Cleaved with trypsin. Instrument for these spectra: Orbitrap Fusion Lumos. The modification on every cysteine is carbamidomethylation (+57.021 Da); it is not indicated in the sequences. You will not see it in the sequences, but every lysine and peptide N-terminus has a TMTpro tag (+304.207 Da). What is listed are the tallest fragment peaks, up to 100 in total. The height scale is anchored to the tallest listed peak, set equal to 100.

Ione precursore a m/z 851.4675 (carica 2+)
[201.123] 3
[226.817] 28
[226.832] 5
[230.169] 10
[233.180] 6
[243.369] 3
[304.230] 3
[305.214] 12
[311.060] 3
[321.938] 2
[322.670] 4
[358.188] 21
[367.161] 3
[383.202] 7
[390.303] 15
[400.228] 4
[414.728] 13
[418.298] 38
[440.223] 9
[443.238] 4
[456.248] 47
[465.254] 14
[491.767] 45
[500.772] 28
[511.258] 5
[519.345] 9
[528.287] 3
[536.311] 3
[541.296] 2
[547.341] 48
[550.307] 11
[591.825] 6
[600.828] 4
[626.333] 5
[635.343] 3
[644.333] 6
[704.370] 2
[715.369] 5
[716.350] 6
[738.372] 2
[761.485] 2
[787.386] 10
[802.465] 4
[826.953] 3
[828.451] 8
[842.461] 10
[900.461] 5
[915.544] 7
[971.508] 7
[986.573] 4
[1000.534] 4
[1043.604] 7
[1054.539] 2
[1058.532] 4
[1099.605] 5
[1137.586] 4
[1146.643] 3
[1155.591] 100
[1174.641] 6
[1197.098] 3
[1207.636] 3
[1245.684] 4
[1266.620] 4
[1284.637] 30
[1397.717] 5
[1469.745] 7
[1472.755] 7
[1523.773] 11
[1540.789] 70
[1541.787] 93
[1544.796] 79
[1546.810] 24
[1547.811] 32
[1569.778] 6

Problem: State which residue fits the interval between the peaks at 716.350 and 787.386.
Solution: Gap: 71.036 | Match: alanine (A) | Residue mass: 71.037

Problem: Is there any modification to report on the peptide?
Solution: Modifications to report: none.

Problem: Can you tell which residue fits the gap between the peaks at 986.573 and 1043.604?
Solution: The gap comes to 57.031. The residue that fits is glycine (G), residue mass 57.021.

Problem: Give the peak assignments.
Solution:
- 400.228: y3 +PQR
- 528.287: y5 +AG
- 716.350: y7 +GM
- 787.386: y8 +A
- 900.461: y9 +L
- 971.508: y10 +A
- 1058.532: y11 +S
- 1155.591: y12 +P
- 1284.637: y13 +E
- 418.298: b1 +L
- 547.341: b2 +E
- 802.465: b5 +PSA
- 915.544: b6 +L
- 986.573: b7 +A
- 1043.604: b8 +G
- 1174.641: b9 +M
- 1245.684: b10 +A
- 383.202: y3-NH3
- 440.223: y4-NH3
- 511.258: y5-NH3
- 1137.586: y12-H2O
- 1266.620: y13-H2O
- 390.303: a1
- 519.345: a2
- 1146.643: a9
- 842.461: parent-H2O++
- 305.214: intact tag

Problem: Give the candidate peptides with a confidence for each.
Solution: LEPSALAGMAGPQR [confident]

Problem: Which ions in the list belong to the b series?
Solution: b1, b2, b5, b6, b7, b8, b9 and b10.

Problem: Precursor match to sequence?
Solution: Calculation gives m/z 851.4675, hence an error of 0.0 ppm.